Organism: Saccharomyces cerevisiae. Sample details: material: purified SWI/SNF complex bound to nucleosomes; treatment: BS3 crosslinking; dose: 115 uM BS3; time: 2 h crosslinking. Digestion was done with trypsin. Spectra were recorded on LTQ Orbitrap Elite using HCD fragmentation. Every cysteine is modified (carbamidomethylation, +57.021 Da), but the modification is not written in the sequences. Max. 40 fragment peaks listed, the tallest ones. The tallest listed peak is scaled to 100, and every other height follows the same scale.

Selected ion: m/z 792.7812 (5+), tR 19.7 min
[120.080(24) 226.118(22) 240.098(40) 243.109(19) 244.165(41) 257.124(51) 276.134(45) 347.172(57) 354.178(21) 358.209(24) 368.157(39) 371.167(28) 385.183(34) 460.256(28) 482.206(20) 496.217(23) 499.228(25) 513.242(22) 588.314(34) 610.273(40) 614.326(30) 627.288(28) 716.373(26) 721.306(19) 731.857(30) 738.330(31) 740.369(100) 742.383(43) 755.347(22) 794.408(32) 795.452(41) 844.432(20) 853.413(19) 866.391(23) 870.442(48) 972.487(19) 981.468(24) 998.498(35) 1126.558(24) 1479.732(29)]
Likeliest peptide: FQALQQQQQQQQNQQQQNQQPQQQQQQQQNPK [90%]
Modified residues: none
Elemental formula: C161H255N59O59
Precursor error: -1.8 ppm
Matched intensity: 72%
Protein: SWI/SNF chromatin-remodeling complex subunit SWI1 (SWI1, P09547)
Species: Saccharomyces cerevisiae
Observed mass: 3958.870 Da
Matched peaks:
imm(F): 120.080
QP internal: 226.118
QN internal: 243.109
y2: 244.165
QQ internal: 257.124
b2: 276.134
b3: 347.172
QQP internal: 354.178
y3: 358.209
QQN internal: 371.167
QQQ internal: 385.183
b4: 460.256
QQQN internal: 499.228
QQQQ internal: 513.242
b5: 588.314
y5: 614.326
b6: 716.373
y12-NH3++: 731.857
y12++: 740.369
y6: 742.383
b7: 844.432
y7-NH3: 853.413
y7: 870.442
b8: 972.487
y8-NH3: 981.468
y8: 998.498
y9: 1126.558
y12: 1479.732